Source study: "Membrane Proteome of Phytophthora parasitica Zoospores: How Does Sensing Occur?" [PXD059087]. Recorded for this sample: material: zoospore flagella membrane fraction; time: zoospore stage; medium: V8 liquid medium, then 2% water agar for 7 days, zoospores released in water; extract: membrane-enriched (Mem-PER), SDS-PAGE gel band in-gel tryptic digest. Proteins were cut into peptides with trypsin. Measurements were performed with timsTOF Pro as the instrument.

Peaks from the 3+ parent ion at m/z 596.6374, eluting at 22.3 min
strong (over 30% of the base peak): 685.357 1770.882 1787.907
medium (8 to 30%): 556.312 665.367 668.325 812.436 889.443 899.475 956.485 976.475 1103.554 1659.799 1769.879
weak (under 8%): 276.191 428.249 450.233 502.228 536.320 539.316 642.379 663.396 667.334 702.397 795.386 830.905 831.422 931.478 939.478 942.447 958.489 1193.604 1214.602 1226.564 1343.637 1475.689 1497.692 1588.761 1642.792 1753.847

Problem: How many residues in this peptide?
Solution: Residue count: 15.

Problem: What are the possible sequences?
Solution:
  KAIDQEFGSFENFKK (0.99)

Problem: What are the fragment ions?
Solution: y4 (536.320), y5 (665.367), y6 (812.436), y7 (899.475), y7²⁺ (450.233), y8 (956.485), y9 (1103.554), y12 (1475.689), y13 (1588.761), y14 (1659.799), b4 (428.249), b5 (556.312), b6 (685.357), b8 (889.443), b9 (976.475), y10-H2O (1214.602), y11-NH3 (1343.637), y14-NH3 (1642.792), b6-H2O (667.334), b6-NH3 (668.325), parent (1787.907)

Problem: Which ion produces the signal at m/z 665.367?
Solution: Identity of m/z 665.367: y5 - the last 5 residues (ENFKK), charge 1+.

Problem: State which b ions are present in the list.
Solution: b4, b5, b6, b8 and b9.